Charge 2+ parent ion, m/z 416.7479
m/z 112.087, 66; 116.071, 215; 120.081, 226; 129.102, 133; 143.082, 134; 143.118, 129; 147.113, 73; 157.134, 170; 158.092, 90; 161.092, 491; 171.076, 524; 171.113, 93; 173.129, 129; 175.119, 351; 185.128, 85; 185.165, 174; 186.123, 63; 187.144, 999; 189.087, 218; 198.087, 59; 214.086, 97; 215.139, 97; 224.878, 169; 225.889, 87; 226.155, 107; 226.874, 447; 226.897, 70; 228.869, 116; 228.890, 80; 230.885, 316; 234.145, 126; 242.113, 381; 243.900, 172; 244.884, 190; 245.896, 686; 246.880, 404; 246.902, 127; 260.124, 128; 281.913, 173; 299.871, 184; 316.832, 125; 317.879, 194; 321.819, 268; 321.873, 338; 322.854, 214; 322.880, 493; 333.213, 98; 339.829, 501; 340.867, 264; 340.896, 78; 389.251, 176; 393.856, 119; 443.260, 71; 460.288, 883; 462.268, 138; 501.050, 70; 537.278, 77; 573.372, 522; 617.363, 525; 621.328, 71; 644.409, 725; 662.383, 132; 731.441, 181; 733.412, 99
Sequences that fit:
* TSAIATLR | 99%
Mods: none; Chemical formula: C35H65N11O12; Calculated monoisotopic mass: 831.4814 Da; Precursor error: -0.2 ppm; Explained intensity: 32%; Bond coverage: 6 of 7; Source protein: Alpha-1,4 glucan phosphorylase (Synpcc7942_0244, Q31RP3); Protein positions: 51-58; Protein's organism: Synechococcus elongatus; Precursor neutral mass: 831.481 Da; Order taken from the database: T6-L7
Interpreted peaks:
m/z 112.087, 66 [imm. R-NH3]; 116.071, 215 [n/a]; 120.081, 226 [n/a]; 129.102, 133 [n/a]; 143.082, 134 [n/a]; 143.118, 129 [n/a]; 147.113, 73 [n/a]; 157.134, 170 [n/a]; 158.092, 90 [y1-NH3]; 161.092, 491 [a2]; 171.076, 524 [b2-H2O]; 171.113, 93 [n/a]; 173.129, 129 [n/a]; 175.119, 351 [y1]; 185.128, 85 [n/a]; 185.165, 174 [n/a]; 186.123, 63 [n/a]; 187.144, 999 [n/a]; 189.087, 218 [b2]; 198.087, 59 [n/a]; 214.086, 97 [n/a]; 215.139, 97 [n/a]; 224.878, 169 [n/a]; 225.889, 87 [n/a]; 226.155, 107 [n/a]; 226.874, 447 [n/a]; 226.897, 70 [n/a]; 228.869, 116 [n/a]; 228.890, 80 [n/a]; 230.885, 316 [n/a]; 234.145, 126 [n/a]; 242.113, 381 [b3-H2O]; 243.900, 172 [n/a]; 244.884, 190 [n/a]; 245.896, 686 [n/a]; 246.880, 404 [n/a]; 246.902, 127 [n/a]; 260.124, 128 [b3]; 281.913, 173 [n/a]; 299.871, 184 [n/a]; 316.832, 125 [n/a]; 317.879, 194 [n/a]; 321.819, 268 [n/a]; 321.873, 338 [n/a]; 322.854, 214 [n/a]; 322.880, 493 [n/a]; 333.213, 98 [n/a]; 339.829, 501 [n/a]; 340.867, 264 [n/a]; 340.896, 78 [n/a]; 389.251, 176 [y3]; 393.856, 119 [n/a]; 443.260, 71 [y4-NH3]; 460.288, 883 [y4]; 462.268, 138 [n/a]; 501.050, 70 [n/a]; 537.278, 77 [n/a]; 573.372, 522 [y5]; 617.363, 525 [n/a]; 621.328, 71 [n/a]; 644.409, 725 [y6]; 662.383, 132 [n/a]; 731.441, 181 [y7]; 733.412, 99 [n/a]

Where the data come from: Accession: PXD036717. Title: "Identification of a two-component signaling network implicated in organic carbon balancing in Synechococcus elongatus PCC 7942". Source species: Synechococcus elongatus PCC 7942 = FACHB-805. Experimental condition: strain: PCC 7942; material: cells; genotype: sucrose export strain (CscB-SPS); extract: streptavidin-enriched biotinylated proteins; comparison: ManS-APEX2 bait versus parent strain without fusion. The proteins underwent trypsin digestion. Spectra were acquired on Q Exactive. Charge deconvolution was applied to those fragments whose charge was readable.